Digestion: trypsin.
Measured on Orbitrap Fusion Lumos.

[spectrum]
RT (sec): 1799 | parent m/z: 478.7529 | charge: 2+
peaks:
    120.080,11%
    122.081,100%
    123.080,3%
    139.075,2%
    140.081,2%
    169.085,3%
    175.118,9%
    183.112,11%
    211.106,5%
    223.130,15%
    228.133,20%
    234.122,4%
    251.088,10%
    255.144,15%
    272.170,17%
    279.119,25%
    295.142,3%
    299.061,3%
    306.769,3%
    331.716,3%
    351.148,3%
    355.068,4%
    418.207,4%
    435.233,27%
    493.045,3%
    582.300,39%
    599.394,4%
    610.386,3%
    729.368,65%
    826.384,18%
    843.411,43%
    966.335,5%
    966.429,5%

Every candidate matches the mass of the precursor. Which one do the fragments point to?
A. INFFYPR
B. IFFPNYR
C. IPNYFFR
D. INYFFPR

Choice A (INFFYPR). Compare the matched b and y ions: 7 for A, 2 for B, 2 for C and 5 for D.

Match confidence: almost certain, 99%
Fragment assignments:
729.37,y5
843.41,y6
582.30,y4
435.23,y3
228.13,b2
826.38,y6-NH3
272.17,y2
255.14,y2-NH3
120.08,imm(F)
175.12,y1
211.11,b2-NH3
418.21,y3-NH3
295.14,int. FF